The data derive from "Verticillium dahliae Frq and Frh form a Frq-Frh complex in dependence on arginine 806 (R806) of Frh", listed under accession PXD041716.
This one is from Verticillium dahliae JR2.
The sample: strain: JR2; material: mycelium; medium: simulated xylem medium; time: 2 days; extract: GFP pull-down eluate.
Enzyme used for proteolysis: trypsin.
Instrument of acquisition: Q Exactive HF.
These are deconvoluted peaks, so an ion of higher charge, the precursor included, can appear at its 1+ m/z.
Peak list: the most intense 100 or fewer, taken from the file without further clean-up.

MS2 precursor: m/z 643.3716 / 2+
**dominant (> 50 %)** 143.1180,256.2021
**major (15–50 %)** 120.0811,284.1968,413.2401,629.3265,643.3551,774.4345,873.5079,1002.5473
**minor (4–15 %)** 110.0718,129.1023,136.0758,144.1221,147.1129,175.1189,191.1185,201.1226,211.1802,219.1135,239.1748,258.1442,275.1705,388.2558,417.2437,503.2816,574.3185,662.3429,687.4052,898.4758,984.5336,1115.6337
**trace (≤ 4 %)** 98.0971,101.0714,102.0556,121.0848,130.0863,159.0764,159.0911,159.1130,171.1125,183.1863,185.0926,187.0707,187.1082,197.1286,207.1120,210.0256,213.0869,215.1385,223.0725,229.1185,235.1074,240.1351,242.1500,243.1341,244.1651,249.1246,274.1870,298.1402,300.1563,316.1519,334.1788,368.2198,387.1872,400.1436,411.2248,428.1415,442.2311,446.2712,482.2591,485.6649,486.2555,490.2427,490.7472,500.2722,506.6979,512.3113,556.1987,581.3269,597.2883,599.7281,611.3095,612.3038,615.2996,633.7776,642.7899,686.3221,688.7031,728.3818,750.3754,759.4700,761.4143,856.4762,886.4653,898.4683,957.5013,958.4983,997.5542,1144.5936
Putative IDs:
#1 (cam)-ILEVSLADLQK (moderate)
Interpreted peaks: immonium Q at 101.07 | immonium E at 102.06 | y1-18 at 129.10 | y1-17 at 130.09 | a1 at 143.12 | a1 isotope at 144.12 | y1 at 147.11 | internal-AD-28 at 159.08 | internal-VS-28 at 159.11 | b1 at 171.11 | internal-AD at 187.07 | internal-VS at 187.11 | internal-SL at 201.12 | internal-LE-28 at 215.14 | internal-EV at 229.12 | internal-LQ at 242.15 | internal-LE at 243.13 | a2 at 256.20 | y2-17 at 258.14 | y2 at 275.17 | b2 at 284.20 | internal-EVS-18 at 298.14 | internal-LAD at 300.16 | internal-EVS at 316.15 | internal-SLAD at 387.19 | y3 at 388.26 | b3 at 413.24 | y4-17 at 486.26 | y4 at 503.28 | b4 at 512.31 | y5 at 574.32 | b5-18 at 581.33 | y6 at 687.41 | y7 at 774.43 | y8-17 at 856.48 | y8 at 873.51 | y9-18 at 984.53 | y9 at 1002.55 | y10 at 1115.63